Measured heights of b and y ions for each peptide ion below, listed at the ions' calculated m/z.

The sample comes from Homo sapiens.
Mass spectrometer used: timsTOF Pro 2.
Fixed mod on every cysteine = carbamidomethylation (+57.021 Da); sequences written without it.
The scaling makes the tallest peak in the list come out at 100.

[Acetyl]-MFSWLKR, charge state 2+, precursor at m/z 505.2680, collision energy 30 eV
303.214: 30% (y2+);
321.127: 40% (b2+);
408.159: 18% (b3+);
416.298: 60% (y3+);
602.377: 95% (y4+);
689.409: 100% (y5+);
836.478: 24% (y6+)

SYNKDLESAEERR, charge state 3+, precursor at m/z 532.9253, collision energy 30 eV
330.675: 41% (y5++);
331.220: 32% (y2+);
365.146: 31% (b3+);
374.191: 35% (y6++);
438.712: 32% (y7++);
460.263: 33% (y3+);
495.254: 100% (y8++);
552.768: 79% (y9++);
608.267: 8% (b5+);
616.815: 75% (y10++);
660.342: 15% (y5+);
673.837: 76% (y11++);
747.374: 33% (y6+)

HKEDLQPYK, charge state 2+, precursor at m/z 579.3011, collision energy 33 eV
310.176: 52% (y2+);
395.204: 11% (b3+);
407.229: 25% (y3+);
510.231: 66% (b4+);
535.287: 71% (y4+);
623.315: 12% (b5+);
648.372: 15% (y5+);
751.373: 97% (b6+);
763.398: 100% (y6+);
892.441: 39% (y7+);
1020.536: 22% (y8+)

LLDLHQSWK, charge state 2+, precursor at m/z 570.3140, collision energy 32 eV
333.192: 39% (y2+);
342.202: 23% (b3+);
420.224: 27% (y3+);
548.283: 54% (y4+);
592.345: 67% (b5+);
685.342: 82% (y5+);
720.404: 11% (b6+);
798.426: 64% (y6+);
807.436: 12% (b7+);
913.453: 100% (y7+);
1026.537: 78% (y8+)

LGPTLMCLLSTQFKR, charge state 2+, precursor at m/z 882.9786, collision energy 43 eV
369.213: 43% (b4+);
450.282: 62% (y3+);
482.297: 88% (b5+);
578.341: 52% (y4+);
613.338: 61% (b6+);
679.389: 12% (y5+);
766.421: 69% (y6+);
773.368: 22% (b7+);
879.505: 38% (y7+);
886.453: 100% (b8+);
992.589: 28% (y8+);
999.537: 13% (b9+);
1152.619: 61% (y9+);
1187.616: 44% (b11+);
1283.660: 43% (y10+);
1396.744: 26% (y11+);
1497.792: 11% (y12+)

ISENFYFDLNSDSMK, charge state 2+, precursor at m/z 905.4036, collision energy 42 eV
330.166: 100% (b3+);
365.185: 50% (y3+);
444.209: 42% (b4+);
480.212: 71% (y4+);
567.244: 23% (y5+);
591.277: 26% (b5+);
681.287: 82% (y6+);
754.341: 10% (b6+);
794.371: 13% (y7+);
901.409: 11% (b7+);
909.398: 49% (y8+);
1016.436: 38% (b8+);
1056.467: 66% (y9+);
1129.520: 14% (b9+);
1219.530: 24% (y10+);
1366.598: 50% (y11+);
1480.641: 15% (y12+);
1609.684: 17% (y13+);
1663.694: 26% (b14+)

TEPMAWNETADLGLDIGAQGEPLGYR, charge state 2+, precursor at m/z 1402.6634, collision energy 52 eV
605.341: 96% (y5+);
919.463: 54% (y8+);
959.393: 19% (b8+);
1060.440: 100% (b9+);
1131.478: 48% (b10+);
1160.606: 85% (y11+);
1359.589: 63% (b12+)